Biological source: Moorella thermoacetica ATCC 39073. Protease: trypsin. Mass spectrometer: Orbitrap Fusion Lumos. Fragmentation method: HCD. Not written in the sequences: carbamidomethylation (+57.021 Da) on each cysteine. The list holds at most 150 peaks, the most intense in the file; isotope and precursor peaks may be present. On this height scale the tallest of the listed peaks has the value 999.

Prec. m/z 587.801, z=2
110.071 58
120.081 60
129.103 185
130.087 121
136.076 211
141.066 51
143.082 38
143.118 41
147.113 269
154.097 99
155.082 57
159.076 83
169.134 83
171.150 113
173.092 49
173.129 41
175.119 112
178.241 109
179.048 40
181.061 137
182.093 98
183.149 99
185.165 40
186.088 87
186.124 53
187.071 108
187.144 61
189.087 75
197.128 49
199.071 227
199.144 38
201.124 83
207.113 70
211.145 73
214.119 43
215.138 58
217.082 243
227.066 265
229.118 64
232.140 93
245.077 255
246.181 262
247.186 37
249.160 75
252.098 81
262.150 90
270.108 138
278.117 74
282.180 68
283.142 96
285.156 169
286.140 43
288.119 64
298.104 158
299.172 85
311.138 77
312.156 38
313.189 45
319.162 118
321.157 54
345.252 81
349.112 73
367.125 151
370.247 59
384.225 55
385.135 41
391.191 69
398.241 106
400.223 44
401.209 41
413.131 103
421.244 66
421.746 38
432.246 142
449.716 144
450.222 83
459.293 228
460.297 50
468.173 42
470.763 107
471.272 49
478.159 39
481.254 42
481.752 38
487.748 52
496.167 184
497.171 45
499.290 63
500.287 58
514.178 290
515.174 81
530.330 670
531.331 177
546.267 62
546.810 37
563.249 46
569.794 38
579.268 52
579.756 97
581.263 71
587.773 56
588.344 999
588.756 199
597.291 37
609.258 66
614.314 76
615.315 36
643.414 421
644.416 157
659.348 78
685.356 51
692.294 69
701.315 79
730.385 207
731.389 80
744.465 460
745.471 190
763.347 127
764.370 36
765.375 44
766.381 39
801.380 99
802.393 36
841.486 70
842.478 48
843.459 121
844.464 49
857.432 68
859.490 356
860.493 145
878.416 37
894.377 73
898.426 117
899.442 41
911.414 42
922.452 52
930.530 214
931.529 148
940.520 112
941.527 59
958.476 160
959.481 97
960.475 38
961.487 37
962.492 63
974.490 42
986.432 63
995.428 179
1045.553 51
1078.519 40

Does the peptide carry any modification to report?
No reportable modification.

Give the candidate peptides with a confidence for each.
EDADTLANVVK - 99%

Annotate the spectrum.
129.103: y(1)-H2O
130.087: y(1)-NH3
147.113: y(1)
217.082: a(2)
227.066: b(2)-H2O
245.077: b(2)
246.181: y(2)
247.186: y(2) isotope
285.156: int. ANV
288.119: a(3)
298.104: b(3)-H2O
299.172: int. LAN
313.189: int. NVV
345.252: y(3)
384.225: int. ANVV
398.241: int. LANV
400.223: int. TLAN
413.131: b(4)-H2O
421.244: y(8)-H2O++
421.746: y(8)-H2O++ isotope
459.293: y(4)
460.297: y(4) isotope
514.178: b(5)-H2O
530.330: y(5)
531.331: y(5) isotope
643.414: y(6)
644.416: y(6) isotope
744.465: y(7)
745.471: y(7) isotope
841.486: y(8)-H2O
859.490: y(8)
860.493: y(8) isotope
911.414: b(9)-H2O
930.530: y(9)
931.529: y(9) isotope
1045.553: y(10)
Likely interfering peptide: AYPLAIQADGR, charge 2, m/z 587.82; its peaks: y(1) 175.119, y(2) 232.140, y(5) 546.267, y(6) 659.348, y(7) 730.385, y(9) 940.520